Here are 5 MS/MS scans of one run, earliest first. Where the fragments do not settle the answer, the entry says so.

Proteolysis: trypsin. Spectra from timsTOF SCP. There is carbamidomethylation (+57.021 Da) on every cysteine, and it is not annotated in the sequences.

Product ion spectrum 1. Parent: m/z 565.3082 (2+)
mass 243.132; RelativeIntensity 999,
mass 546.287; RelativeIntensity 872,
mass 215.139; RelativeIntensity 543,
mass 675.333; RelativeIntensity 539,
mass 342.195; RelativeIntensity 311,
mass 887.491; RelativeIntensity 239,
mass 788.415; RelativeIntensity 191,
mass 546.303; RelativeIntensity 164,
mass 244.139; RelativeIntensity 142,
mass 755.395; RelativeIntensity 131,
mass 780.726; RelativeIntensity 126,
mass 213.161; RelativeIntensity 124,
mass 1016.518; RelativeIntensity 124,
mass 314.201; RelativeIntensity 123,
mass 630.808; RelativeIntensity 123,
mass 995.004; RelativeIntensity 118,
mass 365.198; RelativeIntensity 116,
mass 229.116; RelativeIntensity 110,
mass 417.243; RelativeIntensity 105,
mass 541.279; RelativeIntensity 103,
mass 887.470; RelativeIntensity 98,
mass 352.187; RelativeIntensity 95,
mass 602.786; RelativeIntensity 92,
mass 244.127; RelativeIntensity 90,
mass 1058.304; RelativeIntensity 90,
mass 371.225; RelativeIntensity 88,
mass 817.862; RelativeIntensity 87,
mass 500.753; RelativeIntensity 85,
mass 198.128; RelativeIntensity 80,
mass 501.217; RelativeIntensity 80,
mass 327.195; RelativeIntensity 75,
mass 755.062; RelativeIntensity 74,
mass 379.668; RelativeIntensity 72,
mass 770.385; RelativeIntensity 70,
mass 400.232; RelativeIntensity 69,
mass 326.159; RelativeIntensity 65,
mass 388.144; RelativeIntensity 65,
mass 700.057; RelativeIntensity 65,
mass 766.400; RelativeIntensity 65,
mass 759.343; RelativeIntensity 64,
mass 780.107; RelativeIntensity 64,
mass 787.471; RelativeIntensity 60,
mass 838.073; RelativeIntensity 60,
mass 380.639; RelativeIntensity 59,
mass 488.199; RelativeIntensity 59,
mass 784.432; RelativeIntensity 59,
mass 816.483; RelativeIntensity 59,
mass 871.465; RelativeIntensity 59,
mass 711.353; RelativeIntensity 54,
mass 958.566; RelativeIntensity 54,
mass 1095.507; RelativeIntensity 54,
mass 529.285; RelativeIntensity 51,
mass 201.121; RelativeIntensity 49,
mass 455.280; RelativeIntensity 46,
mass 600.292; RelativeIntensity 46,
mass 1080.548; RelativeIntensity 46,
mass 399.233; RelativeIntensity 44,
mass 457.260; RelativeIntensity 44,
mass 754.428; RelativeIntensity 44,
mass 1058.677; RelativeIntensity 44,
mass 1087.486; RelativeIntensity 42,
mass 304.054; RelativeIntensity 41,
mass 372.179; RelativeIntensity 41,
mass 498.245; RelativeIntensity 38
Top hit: IEVLEEELR
Estimated confidence: very likely
Identified fragments:
mass 243.132; RelativeIntensity 999; assignment b2,
mass 546.287; RelativeIntensity 872; assignment y4,
mass 215.139; RelativeIntensity 543; assignment a2,
mass 675.333; RelativeIntensity 539; assignment y5,
mass 342.195; RelativeIntensity 311; assignment ?,
mass 887.491; RelativeIntensity 239; assignment y7,
mass 788.415; RelativeIntensity 191; assignment y6,
mass 546.303; RelativeIntensity 164; assignment ?,
mass 244.139; RelativeIntensity 142; assignment ?,
mass 755.395; RelativeIntensity 131; assignment ?,
mass 780.726; RelativeIntensity 126; assignment ?,
mass 213.161; RelativeIntensity 124; assignment VL internal,
mass 1016.518; RelativeIntensity 124; assignment y8,
mass 314.201; RelativeIntensity 123; assignment a3,
mass 630.808; RelativeIntensity 123; assignment ?,
mass 995.004; RelativeIntensity 118; assignment ?,
mass 365.198; RelativeIntensity 116; assignment ?,
mass 229.116; RelativeIntensity 110; assignment EV internal,
mass 417.243; RelativeIntensity 105; assignment y3,
mass 541.279; RelativeIntensity 103; assignment ?,
mass 887.470; RelativeIntensity 98; assignment ?,
mass 352.187; RelativeIntensity 95; assignment ?,
mass 602.786; RelativeIntensity 92; assignment ?,
mass 244.127; RelativeIntensity 90; assignment ?,
mass 1058.304; RelativeIntensity 90; assignment ?,
mass 371.225; RelativeIntensity 88; assignment ?,
mass 817.862; RelativeIntensity 87; assignment ?,
mass 500.753; RelativeIntensity 85; assignment ?,
mass 198.128; RelativeIntensity 80; assignment ?,
mass 501.217; RelativeIntensity 80; assignment LEEE internal,
mass 327.195; RelativeIntensity 75; assignment ?,
mass 755.062; RelativeIntensity 74; assignment ?,
mass 379.668; RelativeIntensity 72; assignment ?,
mass 770.385; RelativeIntensity 70; assignment ?,
mass 400.232; RelativeIntensity 69; assignment ?,
mass 326.159; RelativeIntensity 65; assignment ?,
mass 388.144; RelativeIntensity 65; assignment ?,
mass 700.057; RelativeIntensity 65; assignment ?,
mass 766.400; RelativeIntensity 65; assignment ?,
mass 759.343; RelativeIntensity 64; assignment ?,
mass 780.107; RelativeIntensity 64; assignment ?,
mass 787.471; RelativeIntensity 60; assignment ?,
mass 838.073; RelativeIntensity 60; assignment ?,
mass 380.639; RelativeIntensity 59; assignment ?,
mass 488.199; RelativeIntensity 59; assignment ?,
mass 784.432; RelativeIntensity 59; assignment ?,
mass 816.483; RelativeIntensity 59; assignment ?,
mass 871.465; RelativeIntensity 59; assignment ?,
mass 711.353; RelativeIntensity 54; assignment ?,
mass 958.566; RelativeIntensity 54; assignment ?,
mass 1095.507; RelativeIntensity 54; assignment ?,
mass 529.285; RelativeIntensity 51; assignment ?,
mass 201.121; RelativeIntensity 49; assignment EV-CO internal,
mass 455.280; RelativeIntensity 46; assignment b4,
mass 600.292; RelativeIntensity 46; assignment ?,
mass 1080.548; RelativeIntensity 46; assignment ?,
mass 399.233; RelativeIntensity 44; assignment y3-H2O,
mass 457.260; RelativeIntensity 44; assignment ?,
mass 754.428; RelativeIntensity 44; assignment ?,
mass 1058.677; RelativeIntensity 44; assignment ?,
mass 1087.486; RelativeIntensity 42; assignment ?,
mass 304.054; RelativeIntensity 41; assignment ?,
mass 372.179; RelativeIntensity 41; assignment ?,
mass 498.245; RelativeIntensity 38; assignment ?

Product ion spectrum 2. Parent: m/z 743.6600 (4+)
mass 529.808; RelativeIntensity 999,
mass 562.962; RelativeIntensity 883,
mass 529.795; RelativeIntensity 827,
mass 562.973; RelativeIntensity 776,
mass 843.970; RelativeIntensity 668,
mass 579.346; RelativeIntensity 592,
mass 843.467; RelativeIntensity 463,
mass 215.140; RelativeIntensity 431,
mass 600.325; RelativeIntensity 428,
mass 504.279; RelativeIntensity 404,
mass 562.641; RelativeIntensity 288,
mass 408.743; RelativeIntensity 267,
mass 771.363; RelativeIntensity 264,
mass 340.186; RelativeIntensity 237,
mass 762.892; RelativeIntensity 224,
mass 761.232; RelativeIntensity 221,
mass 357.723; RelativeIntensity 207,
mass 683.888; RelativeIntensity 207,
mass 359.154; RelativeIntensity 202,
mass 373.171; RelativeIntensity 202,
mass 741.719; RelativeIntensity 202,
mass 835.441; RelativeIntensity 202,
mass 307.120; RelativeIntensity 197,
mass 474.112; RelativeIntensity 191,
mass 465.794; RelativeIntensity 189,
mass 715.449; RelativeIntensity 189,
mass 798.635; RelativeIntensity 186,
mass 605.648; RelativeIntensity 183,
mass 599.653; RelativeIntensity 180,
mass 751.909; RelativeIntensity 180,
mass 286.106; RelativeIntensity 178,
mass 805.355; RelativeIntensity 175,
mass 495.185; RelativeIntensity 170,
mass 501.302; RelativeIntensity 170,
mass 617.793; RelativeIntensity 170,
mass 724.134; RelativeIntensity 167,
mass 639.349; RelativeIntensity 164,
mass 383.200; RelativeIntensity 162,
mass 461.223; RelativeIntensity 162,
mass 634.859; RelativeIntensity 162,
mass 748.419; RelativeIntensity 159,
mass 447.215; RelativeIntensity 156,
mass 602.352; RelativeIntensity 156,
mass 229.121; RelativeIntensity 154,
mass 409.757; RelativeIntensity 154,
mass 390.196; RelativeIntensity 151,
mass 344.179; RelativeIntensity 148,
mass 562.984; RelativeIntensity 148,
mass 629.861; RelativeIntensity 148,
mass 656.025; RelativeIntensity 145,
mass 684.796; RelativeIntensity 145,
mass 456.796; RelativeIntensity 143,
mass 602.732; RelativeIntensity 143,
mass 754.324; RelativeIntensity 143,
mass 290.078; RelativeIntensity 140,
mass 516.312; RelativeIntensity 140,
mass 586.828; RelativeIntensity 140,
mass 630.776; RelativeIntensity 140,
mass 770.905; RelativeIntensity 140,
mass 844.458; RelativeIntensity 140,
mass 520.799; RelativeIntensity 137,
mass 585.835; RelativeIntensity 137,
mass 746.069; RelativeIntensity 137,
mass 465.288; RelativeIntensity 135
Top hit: TLTGKTITLEVEPSDTIENVKAKIQDK
Estimated confidence: very likely
Identified fragments:
mass 529.808; RelativeIntensity 999; assignment b10^2,
mass 562.962; RelativeIntensity 883; assignment ?,
mass 529.795; RelativeIntensity 827; assignment ?,
mass 562.973; RelativeIntensity 776; assignment ?,
mass 843.970; RelativeIntensity 668; assignment y15^2 13C,
mass 579.346; RelativeIntensity 592; assignment b11^2,
mass 843.467; RelativeIntensity 463; assignment y15^2,
mass 215.140; RelativeIntensity 431; assignment b2,
mass 600.325; RelativeIntensity 428; assignment ?,
mass 504.279; RelativeIntensity 404; assignment ?,
mass 562.641; RelativeIntensity 288; assignment y15^3,
mass 408.743; RelativeIntensity 267; assignment b8^2,
mass 771.363; RelativeIntensity 264; assignment ?,
mass 340.186; RelativeIntensity 237; assignment ?,
mass 762.892; RelativeIntensity 224; assignment ?,
mass 761.232; RelativeIntensity 221; assignment ?,
mass 357.723; RelativeIntensity 207; assignment ?,
mass 683.888; RelativeIntensity 207; assignment b13-NH3^2,
mass 359.154; RelativeIntensity 202; assignment ?,
mass 373.171; RelativeIntensity 202; assignment y3-NH3,
mass 741.719; RelativeIntensity 202; assignment ?,
mass 835.441; RelativeIntensity 202; assignment b16-NH3^2,
mass 307.120; RelativeIntensity 197; assignment ?,
mass 474.112; RelativeIntensity 191; assignment ?,
mass 465.794; RelativeIntensity 189; assignment ?,
mass 715.449; RelativeIntensity 189; assignment ?,
mass 798.635; RelativeIntensity 186; assignment ?,
mass 605.648; RelativeIntensity 183; assignment y16^3,
mass 599.653; RelativeIntensity 180; assignment ?,
mass 751.909; RelativeIntensity 180; assignment ?,
mass 286.106; RelativeIntensity 178; assignment ?,
mass 805.355; RelativeIntensity 175; assignment ?,
mass 495.185; RelativeIntensity 170; assignment ?,
mass 501.302; RelativeIntensity 170; assignment b5,
mass 617.793; RelativeIntensity 170; assignment ?,
mass 724.134; RelativeIntensity 167; assignment ?,
mass 639.349; RelativeIntensity 164; assignment ?,
mass 383.200; RelativeIntensity 162; assignment ?,
mass 461.223; RelativeIntensity 162; assignment ?,
mass 634.859; RelativeIntensity 162; assignment b12-H2O^2,
mass 748.419; RelativeIntensity 159; assignment ?,
mass 447.215; RelativeIntensity 156; assignment ?,
mass 602.352; RelativeIntensity 156; assignment b6,
mass 229.121; RelativeIntensity 154; assignment ?,
mass 409.757; RelativeIntensity 154; assignment ?,
mass 390.196; RelativeIntensity 151; assignment y3,
mass 344.179; RelativeIntensity 148; assignment TLE internal,
mass 562.984; RelativeIntensity 148; assignment ?,
mass 629.861; RelativeIntensity 148; assignment ?,
mass 656.025; RelativeIntensity 145; assignment ?,
mass 684.796; RelativeIntensity 145; assignment ?,
mass 456.796; RelativeIntensity 143; assignment ?,
mass 602.732; RelativeIntensity 143; assignment ?,
mass 754.324; RelativeIntensity 143; assignment ?,
mass 290.078; RelativeIntensity 140; assignment ?,
mass 516.312; RelativeIntensity 140; assignment ?,
mass 586.828; RelativeIntensity 140; assignment y10^2,
mass 630.776; RelativeIntensity 140; assignment ?,
mass 770.905; RelativeIntensity 140; assignment ?,
mass 844.458; RelativeIntensity 140; assignment ?,
mass 520.799; RelativeIntensity 137; assignment b10-H2O^2,
mass 585.835; RelativeIntensity 137; assignment ?,
mass 746.069; RelativeIntensity 137; assignment ?,
mass 465.288; RelativeIntensity 135; assignment b9^2

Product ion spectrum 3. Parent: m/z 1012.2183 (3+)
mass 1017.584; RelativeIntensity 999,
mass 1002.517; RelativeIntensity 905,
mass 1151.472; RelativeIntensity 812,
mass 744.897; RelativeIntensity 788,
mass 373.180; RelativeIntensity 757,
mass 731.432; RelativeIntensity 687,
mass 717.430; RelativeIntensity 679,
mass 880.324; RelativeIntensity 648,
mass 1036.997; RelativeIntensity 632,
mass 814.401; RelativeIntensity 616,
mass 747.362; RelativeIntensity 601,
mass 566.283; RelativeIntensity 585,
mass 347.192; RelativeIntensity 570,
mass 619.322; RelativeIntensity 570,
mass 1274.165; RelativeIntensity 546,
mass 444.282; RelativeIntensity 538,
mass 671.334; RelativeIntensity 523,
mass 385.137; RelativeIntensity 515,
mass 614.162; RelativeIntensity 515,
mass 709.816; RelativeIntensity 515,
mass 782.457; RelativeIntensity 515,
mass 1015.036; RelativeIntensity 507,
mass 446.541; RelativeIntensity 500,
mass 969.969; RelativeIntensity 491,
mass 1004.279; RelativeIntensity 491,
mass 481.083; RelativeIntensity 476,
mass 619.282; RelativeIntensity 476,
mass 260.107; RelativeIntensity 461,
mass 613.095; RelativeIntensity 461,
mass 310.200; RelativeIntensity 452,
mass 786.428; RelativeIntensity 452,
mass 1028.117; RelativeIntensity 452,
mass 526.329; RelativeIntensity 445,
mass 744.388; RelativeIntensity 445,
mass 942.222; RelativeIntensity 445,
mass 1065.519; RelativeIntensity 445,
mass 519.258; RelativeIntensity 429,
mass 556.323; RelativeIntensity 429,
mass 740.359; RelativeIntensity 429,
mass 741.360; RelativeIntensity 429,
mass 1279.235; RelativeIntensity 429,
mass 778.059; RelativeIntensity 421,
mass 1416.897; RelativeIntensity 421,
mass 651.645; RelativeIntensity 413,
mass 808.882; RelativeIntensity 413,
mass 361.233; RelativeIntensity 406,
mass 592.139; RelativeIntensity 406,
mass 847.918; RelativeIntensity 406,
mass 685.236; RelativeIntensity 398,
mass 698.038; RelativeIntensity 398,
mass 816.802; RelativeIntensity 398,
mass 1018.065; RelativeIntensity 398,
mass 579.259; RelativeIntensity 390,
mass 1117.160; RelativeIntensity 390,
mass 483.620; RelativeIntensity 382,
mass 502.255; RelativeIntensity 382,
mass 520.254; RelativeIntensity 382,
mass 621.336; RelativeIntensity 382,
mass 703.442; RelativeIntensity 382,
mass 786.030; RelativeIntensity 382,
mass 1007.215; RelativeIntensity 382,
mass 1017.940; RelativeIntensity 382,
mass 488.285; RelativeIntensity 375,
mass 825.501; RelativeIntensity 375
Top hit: MQIFVKTLTGKTITLEVEPSDTIENVK
Estimated confidence: toss-up
Identified fragments:
mass 1017.584; RelativeIntensity 999; assignment ?,
mass 1002.517; RelativeIntensity 905; assignment y9,
mass 1151.472; RelativeIntensity 812; assignment ?,
mass 744.897; RelativeIntensity 788; assignment ?,
mass 373.180; RelativeIntensity 757; assignment ?,
mass 731.432; RelativeIntensity 687; assignment b13^2,
mass 717.430; RelativeIntensity 679; assignment ?,
mass 880.324; RelativeIntensity 648; assignment ?,
mass 1036.997; RelativeIntensity 632; assignment ?,
mass 814.401; RelativeIntensity 616; assignment ?,
mass 747.362; RelativeIntensity 601; assignment ?,
mass 566.283; RelativeIntensity 585; assignment y10^2,
mass 347.192; RelativeIntensity 570; assignment ?,
mass 619.322; RelativeIntensity 570; assignment b5,
mass 1274.165; RelativeIntensity 546; assignment ?,
mass 444.282; RelativeIntensity 538; assignment ?,
mass 671.334; RelativeIntensity 523; assignment y12-H2O^2,
mass 385.137; RelativeIntensity 515; assignment ?,
mass 614.162; RelativeIntensity 515; assignment ?,
mass 709.816; RelativeIntensity 515; assignment ?,
mass 782.457; RelativeIntensity 515; assignment ?,
mass 1015.036; RelativeIntensity 507; assignment ?,
mass 446.541; RelativeIntensity 500; assignment ?,
mass 969.969; RelativeIntensity 491; assignment ?,
mass 1004.279; RelativeIntensity 491; assignment ?,
mass 481.083; RelativeIntensity 476; assignment ?,
mass 619.282; RelativeIntensity 476; assignment ?,
mass 260.107; RelativeIntensity 461; assignment b2,
mass 613.095; RelativeIntensity 461; assignment ?,
mass 310.200; RelativeIntensity 452; assignment ?,
mass 786.428; RelativeIntensity 452; assignment ?,
mass 1028.117; RelativeIntensity 452; assignment ?,
mass 526.329; RelativeIntensity 445; assignment ?,
mass 744.388; RelativeIntensity 445; assignment ?,
mass 942.222; RelativeIntensity 445; assignment ?,
mass 1065.519; RelativeIntensity 445; assignment ?,
mass 519.258; RelativeIntensity 429; assignment ?,
mass 556.323; RelativeIntensity 429; assignment ?,
mass 740.359; RelativeIntensity 429; assignment ?,
mass 741.360; RelativeIntensity 429; assignment ?,
mass 1279.235; RelativeIntensity 429; assignment ?,
mass 778.059; RelativeIntensity 421; assignment ?,
mass 1416.897; RelativeIntensity 421; assignment ?,
mass 651.645; RelativeIntensity 413; assignment ?,
mass 808.882; RelativeIntensity 413; assignment ?,
mass 361.233; RelativeIntensity 406; assignment ?,
mass 592.139; RelativeIntensity 406; assignment ?,
mass 847.918; RelativeIntensity 406; assignment ?,
mass 685.236; RelativeIntensity 398; assignment ?,
mass 698.038; RelativeIntensity 398; assignment ?,
mass 816.802; RelativeIntensity 398; assignment ?,
mass 1018.065; RelativeIntensity 398; assignment ?,
mass 579.259; RelativeIntensity 390; assignment ?,
mass 1117.160; RelativeIntensity 390; assignment ?,
mass 483.620; RelativeIntensity 382; assignment ?,
mass 502.255; RelativeIntensity 382; assignment b4-H2O,
mass 520.254; RelativeIntensity 382; assignment b4,
mass 621.336; RelativeIntensity 382; assignment ?,
mass 703.442; RelativeIntensity 382; assignment ?,
mass 786.030; RelativeIntensity 382; assignment ?,
mass 1007.215; RelativeIntensity 382; assignment ?,
mass 1017.940; RelativeIntensity 382; assignment ?,
mass 488.285; RelativeIntensity 375; assignment ?,
mass 825.501; RelativeIntensity 375; assignment ?

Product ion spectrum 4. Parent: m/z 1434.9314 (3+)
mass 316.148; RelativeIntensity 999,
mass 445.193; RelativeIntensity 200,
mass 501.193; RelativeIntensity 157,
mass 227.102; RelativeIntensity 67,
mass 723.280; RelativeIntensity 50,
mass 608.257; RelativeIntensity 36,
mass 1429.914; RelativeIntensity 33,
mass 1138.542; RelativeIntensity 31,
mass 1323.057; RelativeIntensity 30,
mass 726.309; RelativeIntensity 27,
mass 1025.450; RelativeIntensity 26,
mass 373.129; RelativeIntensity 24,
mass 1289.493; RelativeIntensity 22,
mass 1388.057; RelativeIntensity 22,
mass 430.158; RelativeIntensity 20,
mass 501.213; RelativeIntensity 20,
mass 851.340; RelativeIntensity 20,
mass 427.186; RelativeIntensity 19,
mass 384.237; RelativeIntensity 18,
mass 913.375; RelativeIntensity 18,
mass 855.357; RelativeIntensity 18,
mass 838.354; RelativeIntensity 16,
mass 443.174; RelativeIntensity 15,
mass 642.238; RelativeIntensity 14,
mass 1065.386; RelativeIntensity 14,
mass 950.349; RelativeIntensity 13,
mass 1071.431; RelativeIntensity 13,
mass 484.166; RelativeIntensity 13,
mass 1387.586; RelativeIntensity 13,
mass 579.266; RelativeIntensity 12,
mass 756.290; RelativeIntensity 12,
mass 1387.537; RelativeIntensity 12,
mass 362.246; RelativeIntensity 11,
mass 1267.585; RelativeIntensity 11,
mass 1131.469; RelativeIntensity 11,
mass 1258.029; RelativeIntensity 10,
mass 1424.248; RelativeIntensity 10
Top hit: NEEGAPQEGILEDM[+15.9949]PVDPDNEAYEMPSEEGYQDYEPEA
Estimated confidence: toss-up
Other possibilities: NEEGAPQEGILEDMPVDPDNEAYEM[+15.9949]PSEEGYQDYEPEA [long shot]
The site of the modification is ambiguous.
Identified fragments (first sequence):
mass 316.148; RelativeIntensity 999; assignment y3,
mass 445.193; RelativeIntensity 200; assignment y4,
mass 501.193; RelativeIntensity 157; assignment b5,
mass 227.102; RelativeIntensity 67; assignment EP internal,
mass 723.280; RelativeIntensity 50; assignment y6,
mass 608.257; RelativeIntensity 36; assignment y5,
mass 1429.914; RelativeIntensity 33; assignment ?,
mass 1138.542; RelativeIntensity 31; assignment b11,
mass 1323.057; RelativeIntensity 30; assignment ?,
mass 726.309; RelativeIntensity 27; assignment b7,
mass 1025.450; RelativeIntensity 26; assignment b10,
mass 373.129; RelativeIntensity 24; assignment b3,
mass 1289.493; RelativeIntensity 22; assignment ?,
mass 1388.057; RelativeIntensity 22; assignment ?,
mass 430.158; RelativeIntensity 20; assignment b4,
mass 501.213; RelativeIntensity 20; assignment ?,
mass 851.340; RelativeIntensity 20; assignment y7,
mass 427.186; RelativeIntensity 19; assignment y4-H2O,
mass 384.237; RelativeIntensity 18; assignment ?,
mass 913.375; RelativeIntensity 18; assignment ?,
mass 855.357; RelativeIntensity 18; assignment b8,
mass 838.354; RelativeIntensity 16; assignment ?,
mass 443.174; RelativeIntensity 15; assignment ?,
mass 642.238; RelativeIntensity 14; assignment ?,
mass 1065.386; RelativeIntensity 14; assignment ?,
mass 950.349; RelativeIntensity 13; assignment ?,
mass 1071.431; RelativeIntensity 13; assignment y9,
mass 484.166; RelativeIntensity 13; assignment b5-NH3,
mass 1387.586; RelativeIntensity 13; assignment ?,
mass 579.266; RelativeIntensity 12; assignment ?,
mass 756.290; RelativeIntensity 12; assignment ?,
mass 1387.537; RelativeIntensity 12; assignment ?,
mass 362.246; RelativeIntensity 11; assignment ?,
mass 1267.585; RelativeIntensity 11; assignment b12,
mass 1131.469; RelativeIntensity 11; assignment ?,
mass 1258.029; RelativeIntensity 10; assignment ?,
mass 1424.248; RelativeIntensity 10; assignment ?

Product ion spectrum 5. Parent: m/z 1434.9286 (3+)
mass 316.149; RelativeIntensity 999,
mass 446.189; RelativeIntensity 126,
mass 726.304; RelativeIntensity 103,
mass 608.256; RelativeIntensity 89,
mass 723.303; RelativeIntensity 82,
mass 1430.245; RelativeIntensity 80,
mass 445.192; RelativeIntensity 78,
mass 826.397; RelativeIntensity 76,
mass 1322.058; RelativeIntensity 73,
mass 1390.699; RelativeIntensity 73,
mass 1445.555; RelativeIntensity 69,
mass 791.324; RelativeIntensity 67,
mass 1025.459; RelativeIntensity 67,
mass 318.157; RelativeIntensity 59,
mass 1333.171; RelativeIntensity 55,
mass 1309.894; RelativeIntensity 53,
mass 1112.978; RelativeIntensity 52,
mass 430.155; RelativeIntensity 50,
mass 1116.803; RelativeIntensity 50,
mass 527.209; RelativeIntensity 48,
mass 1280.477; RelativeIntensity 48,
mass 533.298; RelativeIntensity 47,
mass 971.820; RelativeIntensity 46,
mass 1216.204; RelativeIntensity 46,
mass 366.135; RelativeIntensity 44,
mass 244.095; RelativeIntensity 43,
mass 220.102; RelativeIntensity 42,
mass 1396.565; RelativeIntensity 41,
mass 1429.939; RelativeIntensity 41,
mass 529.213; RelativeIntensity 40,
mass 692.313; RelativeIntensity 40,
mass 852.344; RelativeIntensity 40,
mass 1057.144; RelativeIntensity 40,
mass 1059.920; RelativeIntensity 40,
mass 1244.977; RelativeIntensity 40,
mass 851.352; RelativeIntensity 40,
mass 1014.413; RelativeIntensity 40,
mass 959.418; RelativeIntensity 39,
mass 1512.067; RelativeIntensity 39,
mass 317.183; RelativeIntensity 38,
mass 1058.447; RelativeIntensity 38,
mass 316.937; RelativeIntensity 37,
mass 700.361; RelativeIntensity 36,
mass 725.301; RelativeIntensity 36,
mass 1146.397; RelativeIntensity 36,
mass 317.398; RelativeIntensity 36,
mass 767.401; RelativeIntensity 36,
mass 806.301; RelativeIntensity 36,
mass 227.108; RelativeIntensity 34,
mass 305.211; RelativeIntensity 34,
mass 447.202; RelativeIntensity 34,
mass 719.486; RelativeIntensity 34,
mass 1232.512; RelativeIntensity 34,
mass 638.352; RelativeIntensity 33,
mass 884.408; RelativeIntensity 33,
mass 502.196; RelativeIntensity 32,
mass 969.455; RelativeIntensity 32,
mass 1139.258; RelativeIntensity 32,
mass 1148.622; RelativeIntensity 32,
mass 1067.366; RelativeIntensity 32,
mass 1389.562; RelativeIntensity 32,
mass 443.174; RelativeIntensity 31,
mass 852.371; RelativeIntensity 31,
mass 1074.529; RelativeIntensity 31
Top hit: NEEGAPQEGILEDMPVDPDNEAYEM[+15.9949]PSEEGYQDYEPEA
Estimated confidence: toss-up
Other possibilities: NEEGAPQEGILEDM[+15.9949]PVDPDNEAYEMPSEEGYQDYEPEA [long shot]
The site of the modification is ambiguous.
Identified fragments (first sequence):
mass 316.149; RelativeIntensity 999; assignment y3,
mass 446.189; RelativeIntensity 126; assignment ?,
mass 726.304; RelativeIntensity 103; assignment b7,
mass 608.256; RelativeIntensity 89; assignment y5,
mass 723.303; RelativeIntensity 82; assignment ?,
mass 1430.245; RelativeIntensity 80; assignment ?,
mass 445.192; RelativeIntensity 78; assignment y4,
mass 826.397; RelativeIntensity 76; assignment ?,
mass 1322.058; RelativeIntensity 73; assignment ?,
mass 1390.699; RelativeIntensity 73; assignment ?,
mass 1445.555; RelativeIntensity 69; assignment ?,
mass 791.324; RelativeIntensity 67; assignment ?,
mass 1025.459; RelativeIntensity 67; assignment b10,
mass 318.157; RelativeIntensity 59; assignment ?,
mass 1333.171; RelativeIntensity 55; assignment ?,
mass 1309.894; RelativeIntensity 53; assignment ?,
mass 1112.978; RelativeIntensity 52; assignment ?,
mass 430.155; RelativeIntensity 50; assignment b4,
mass 1116.803; RelativeIntensity 50; assignment ?,
mass 527.209; RelativeIntensity 48; assignment PDNEA internal,
mass 1280.477; RelativeIntensity 48; assignment ?,
mass 533.298; RelativeIntensity 47; assignment ?,
mass 971.820; RelativeIntensity 46; assignment ?,
mass 1216.204; RelativeIntensity 46; assignment ?,
mass 366.135; RelativeIntensity 44; assignment ?,
mass 244.095; RelativeIntensity 43; assignment b2,
mass 220.102; RelativeIntensity 42; assignment ?,
mass 1396.565; RelativeIntensity 41; assignment ?,
mass 1429.939; RelativeIntensity 41; assignment ?,
mass 529.213; RelativeIntensity 40; assignment ?,
mass 692.313; RelativeIntensity 40; assignment ?,
mass 852.344; RelativeIntensity 40; assignment ?,
mass 1057.144; RelativeIntensity 40; assignment ?,
mass 1059.920; RelativeIntensity 40; assignment ?,
mass 1244.977; RelativeIntensity 40; assignment ?,
mass 851.352; RelativeIntensity 40; assignment y7,
mass 1014.413; RelativeIntensity 40; assignment y8,
mass 959.418; RelativeIntensity 39; assignment ?,
mass 1512.067; RelativeIntensity 39; assignment ?,
mass 317.183; RelativeIntensity 38; assignment ?,
mass 1058.447; RelativeIntensity 38; assignment ?,
mass 316.937; RelativeIntensity 37; assignment ?,
mass 700.361; RelativeIntensity 36; assignment ?,
mass 725.301; RelativeIntensity 36; assignment ?,
mass 1146.397; RelativeIntensity 36; assignment ?,
mass 317.398; RelativeIntensity 36; assignment ?,
mass 767.401; RelativeIntensity 36; assignment ?,
mass 806.301; RelativeIntensity 36; assignment ?,
mass 227.108; RelativeIntensity 34; assignment ?,
mass 305.211; RelativeIntensity 34; assignment ?,
mass 447.202; RelativeIntensity 34; assignment ?,
mass 719.486; RelativeIntensity 34; assignment ?,
mass 1232.512; RelativeIntensity 34; assignment ?,
mass 638.352; RelativeIntensity 33; assignment PQEGIL internal,
mass 884.408; RelativeIntensity 33; assignment ?,
mass 502.196; RelativeIntensity 32; assignment ?,
mass 969.455; RelativeIntensity 32; assignment ?,
mass 1139.258; RelativeIntensity 32; assignment ?,
mass 1148.622; RelativeIntensity 32; assignment ?,
mass 1067.366; RelativeIntensity 32; assignment ?,
mass 1389.562; RelativeIntensity 32; assignment ?,
mass 443.174; RelativeIntensity 31; assignment PSEE internal,
mass 852.371; RelativeIntensity 31; assignment ?,
mass 1074.529; RelativeIntensity 31; assignment ?